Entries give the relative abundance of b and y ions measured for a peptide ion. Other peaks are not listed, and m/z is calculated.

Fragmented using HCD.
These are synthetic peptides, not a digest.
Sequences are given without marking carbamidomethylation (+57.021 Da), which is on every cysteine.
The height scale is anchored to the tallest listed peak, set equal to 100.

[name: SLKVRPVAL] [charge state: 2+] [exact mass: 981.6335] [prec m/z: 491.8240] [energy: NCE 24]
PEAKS
peak 132.102 7 y1+ | peak 201.123 16 b2+ | peak 203.139 7 y2+ | peak 292.698 1 b5++ | peak 329.218 5 b3+ | peak 390.758 15 b7++ | peak 391.766 100 y7++ | peak 399.260 8 y4+
peak 426.277 37 b8++ | peak 428.287 11 b4+ | peak 448.308 11 y8++ | peak 555.361 21 y5+ | peak 584.388 8 b5+ | peak 654.430 49 y6+ | peak 780.509 6 b7+ | peak 782.525 38 y7+
peak 851.546 6 b8+

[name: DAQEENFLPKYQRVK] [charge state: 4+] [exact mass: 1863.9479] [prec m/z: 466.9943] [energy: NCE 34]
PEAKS
peak 147.113 62 y1+ | peak 187.071 24 b2+ | peak 246.181 5 y2+ | peak 306.855 2 y7+++ | peak 315.130 6 b3+ | peak 347.206 4 y5++ | peak 402.282 2 y3+ | peak 411.253 16 y6++
peak 444.173 4 b4+ | peak 459.780 100 y7++ | peak 516.322 14 y8++ | peak 530.341 10 y4+ | peak 589.856 5 y9++ | peak 646.877 3 y10++ | peak 693.404 40 y5+ | peak 711.399 4 y11++
peak 775.920 2 y12++ | peak 821.499 11 y6+ | peak 918.552 25 y7+

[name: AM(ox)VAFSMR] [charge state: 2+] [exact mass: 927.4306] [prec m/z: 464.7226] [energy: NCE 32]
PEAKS
peak 175.119 15 y1+ | peak 219.080 53 b2+ | peak 306.159 3 y2+ | peak 318.148 13 b3+ | peak 389.185 2 b4+ | peak 393.191 10 y3+ | peak 429.204 2 y7++ | peak 536.254 1 b5+
peak 540.260 30 y4+ | peak 611.297 71 y5+ | peak 710.365 100 y6+ | peak 857.401 1 y7+

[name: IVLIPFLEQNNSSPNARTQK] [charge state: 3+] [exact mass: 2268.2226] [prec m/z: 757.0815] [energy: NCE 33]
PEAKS
peak 147.113 2 y1+ | peak 213.160 100 b2+ | peak 275.171 1 y2+ | peak 326.244 71 b3+ | peak 376.219 3 y3+ | peak 407.730 2 y7++ | peak 439.328 5 b4+ | peak 532.320 3 y4+
peak 603.357 3 y5+ | peak 608.805 1 y11++ | peak 672.834 3 y12++ | peak 717.400 2 y6+ | peak 737.356 5 y13++ | peak 793.898 9 y14++ | peak 814.453 20 y7+ | peak 867.432 6 y15++
peak 901.485 9 y8+ | peak 915.958 87 y16++ | peak 972.500 7 y17++ | peak 988.517 6 y9+ | peak 1029.042 6 y18++ | peak 1102.560 5 y10+ | peak 1216.603 8 y11+ | peak 1344.661 7 y12+
peak 1473.704 6 y13+ | peak 1586.788 2 y14+ | peak 1733.857 1 y15+ | peak 1830.909 1 y16+

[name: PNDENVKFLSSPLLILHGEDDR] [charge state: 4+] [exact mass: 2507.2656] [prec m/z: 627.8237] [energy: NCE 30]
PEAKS
peak 175.119 46 y1+ | peak 212.103 24 b2+ | peak 290.146 69 y2+ | peak 327.130 17 b3+ | peak 364.652 53 y6++ | peak 421.194 26 y7++ | peak 456.173 11 b4+ | peak 472.727 30 b8++
peak 477.736 17 y8++ | peak 529.269 13 b9++ | peak 570.215 24 b5+ | peak 590.820 11 y10++ | peak 591.237 73 y5+ | peak 616.301 24 b11++ | peak 639.346 76 y11++ | peak 669.284 55 b6+
peak 682.862 36 y12++ | peak 721.370 44 b13++ | peak 726.378 100 y13++ | peak 728.296 74 y6+ | peak 740.383 18 b20+++ | peak 766.397 35 y20+++ | peak 777.912 22 b14++ | peak 782.920 62 y14++
peak 804.412 74 y21+++ | peak 834.454 32 b15++ | peak 841.380 64 y7+ | peak 856.454 59 y15++ | peak 920.502 21 y16++ | peak 954.464 35 y8+ | peak 1067.548 15 y9+

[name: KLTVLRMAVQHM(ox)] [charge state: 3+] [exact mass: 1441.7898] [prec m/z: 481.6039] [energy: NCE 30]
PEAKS
peak 166.053 40 y1+ | peak 242.186 7 b2+ | peak 303.112 23 y2+ | peak 343.234 1 b3+ | peak 356.247 2 b6++ | peak 431.171 4 y3+ | peak 442.302 1 b4+ | peak 444.713 1 y7++
peak 457.286 2 b8++ | peak 501.255 6 y8++ | peak 506.820 5 b9++ | peak 530.239 3 y4+ | peak 550.789 12 y9++ | peak 570.850 13 b10++ | peak 601.313 100 y10++ | peak 639.379 11 b11++
peak 657.855 79 y11++ | peak 732.317 2 y6+ | peak 888.418 1 y7+ | peak 913.565 1 b8+ | peak 1001.502 1 y8+ | peak 1140.692 5 b10+

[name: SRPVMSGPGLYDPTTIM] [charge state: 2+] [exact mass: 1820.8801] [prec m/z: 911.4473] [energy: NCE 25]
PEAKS
peak 150.058 6 y1+ | peak 244.140 21 b2+ | peak 263.142 28 y2+ | peak 364.190 9 y3+ | peak 440.262 10 b4+ | peak 465.238 2 y4+ | peak 491.761 6 b10++ | peak 562.291 56 y5+
peak 571.302 18 b5+ | peak 573.292 2 b11++ | peak 630.806 18 b12++ | peak 658.334 13 b6+ | peak 677.317 14 y6+ | peak 679.332 10 b13++ | peak 715.356 13 b7+ | peak 729.856 14 b14++
peak 780.380 42 b15++ | peak 836.922 32 b16++ | peak 840.381 4 y7+ | peak 869.430 7 b9+ | peak 982.514 29 b10+ | peak 1107.539 3 y10+ | peak 1145.577 45 b11+ | peak 1164.561 5 y11+
peak 1251.593 2 y12+ | peak 1260.604 100 b12+ | peak 1357.657 2 b13+ | peak 1458.705 12 b14+ | peak 1559.752 10 b15+ | peak 1578.754 4 y15+

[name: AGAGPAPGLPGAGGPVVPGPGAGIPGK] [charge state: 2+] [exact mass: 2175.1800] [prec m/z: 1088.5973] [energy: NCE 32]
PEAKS
peak 129.066 1 b2+ | peak 147.113 4 y1+ | peak 200.103 1 b3+ | peak 204.134 7 y2+ | peak 257.124 3 b4+ | peak 301.187 72 y3+ | peak 354.177 13 b5+ | peak 414.271 3 y4+
peak 425.214 19 b6+ | peak 471.293 5 y5+ | peak 542.330 1 y6+ | peak 579.289 7 b8+ | peak 599.351 1 y7+ | peak 692.373 35 b9+ | peak 694.388 1 y17++ | peak 696.404 9 y8+
peak 742.915 10 y18++ | peak 753.425 3 y9+ | peak 789.425 5 b10+ | peak 799.457 1 y19++ | peak 846.447 2 b11+ | peak 850.478 100 y10+ | peak 876.494 10 y21++ | peak 917.484 4 b12+
peak 949.547 8 y11+ | peak 960.539 2 y23++ | peak 974.505 2 b13+ | peak 989.049 1 y24++ | peak 1031.527 3 b14+ | peak 1048.615 1 y12+ | peak 1145.668 5 y13+ | peak 1202.689 3 y14+
peak 1227.648 2 b16+ | peak 1259.711 6 y15+ | peak 1326.716 9 b17+ | peak 1330.748 1 y16+ | peak 1387.769 2 y17+ | peak 1480.791 1 b19+ | peak 1484.822 28 y18+ | peak 1597.906 1 y19+
peak 1654.927 1 y20+ | peak 1751.980 5 y21+ | peak 1876.008 1 b24+

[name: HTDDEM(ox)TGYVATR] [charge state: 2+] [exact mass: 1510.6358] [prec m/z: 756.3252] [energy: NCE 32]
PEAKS
peak 175.119 21 y1+ | peak 239.114 100 b2+ | peak 276.167 10 y2+ | peak 347.204 19 y3+ | peak 354.141 16 b3+ | peak 446.272 13 y4+ | peak 469.168 21 b4+ | peak 598.210 15 b5+
peak 666.357 29 y6+ | peak 767.405 33 y7+ | peak 914.440 14 y8+ | peak 1043.483 14 y9+ | peak 1158.510 13 y10+ | peak 1273.536 40 y11+ | peak 1374.584 41 y12+

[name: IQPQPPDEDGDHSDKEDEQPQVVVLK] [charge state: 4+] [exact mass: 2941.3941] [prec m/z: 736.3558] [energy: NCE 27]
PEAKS
peak 147.113 2 y1+ | peak 242.150 33 b2+ | peak 260.197 2 y2+ | peak 339.203 1 b3+ | peak 359.265 1 y3+ | peak 391.760 4 y7++ | peak 458.334 2 y4+ | peak 467.261 1 b4+
peak 557.402 1 y5+ | peak 584.304 1 y15+++ | peak 641.653 2 y17+++ | peak 706.393 1 y12++ | peak 723.010 1 y19+++ | peak 761.352 1 y20+++ | peak 763.907 1 y13++ | peak 782.513 9 y7+
peak 793.703 4 y21+++ | peak 807.423 2 y14++ | peak 826.054 100 y22+++ | peak 868.740 1 y23+++ | peak 875.952 3 y15++ | peak 901.091 30 y24+++ | peak 910.572 1 y8+ | peak 952.401 1 b17++
peak 961.976 2 y17++ | peak 1019.490 1 y18++ | peak 1039.615 1 y9+ | peak 1084.011 1 y19++ | peak 1141.525 1 y20++ | peak 1154.642 1 y10+ | peak 1190.051 3 y21++ | peak 1238.577 31 y22++
peak 1283.684 1 y11+ | peak 1922.945 1 y17+

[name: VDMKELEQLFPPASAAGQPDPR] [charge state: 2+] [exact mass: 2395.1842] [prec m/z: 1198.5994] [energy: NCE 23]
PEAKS
peak 272.172 82 y2+ | peak 484.251 6 y4+ | peak 811.406 5 y8+ | peak 845.407 9 b7+ | peak 898.438 4 y9+ | peak 973.466 7 b8+ | peak 1086.550 19 b9+ | peak 1091.552 50 y20++
peak 1163.580 100 y12+ | peak 1233.618 79 b10+ | peak 1310.649 29 y13+ | peak 1423.733 8 y14+ | peak 1498.761 5 b13+ | peak 1551.791 8 y15+ | peak 1585.793 4 b14+ | peak 1680.834 4 y16+

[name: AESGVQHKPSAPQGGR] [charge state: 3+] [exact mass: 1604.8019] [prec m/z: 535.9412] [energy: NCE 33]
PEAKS
peak 201.087 37 b2+ | peak 257.640 18 y5++ | peak 289.162 4 y3+ | peak 385.201 10 y8++ | peak 417.220 4 y4+ | peak 444.209 3 b5+ | peak 449.249 5 y9++ | peak 514.273 30 y5+
peak 517.778 9 y10++ | peak 581.807 7 y11++ | peak 585.310 4 y6+ | peak 631.342 4 y12++ | peak 659.331 3 b13++ | peak 659.852 14 y13++ | peak 672.342 6 y7+ | peak 703.368 100 y14++
peak 709.326 4 b7+ | peak 767.890 9 y15++ | peak 769.395 63 y8+ | peak 837.421 6 b8+ | peak 897.490 8 y9+ | peak 1034.549 3 y10+

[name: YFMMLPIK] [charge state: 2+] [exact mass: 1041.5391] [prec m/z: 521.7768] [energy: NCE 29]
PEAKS
peak 147.113 9 y1+ | peak 260.197 2 y2+ | peak 311.139 28 b2+ | peak 357.250 70 y3+ | peak 366.711 1 y6++ | peak 440.245 1 y7++ | peak 442.180 5 b3+ | peak 470.334 15 y4+
peak 573.220 1 b4+ | peak 601.374 24 y5+ | peak 686.304 1 b5+ | peak 732.415 100 y6+ | peak 783.357 1 b6+ | peak 879.483 30 y7+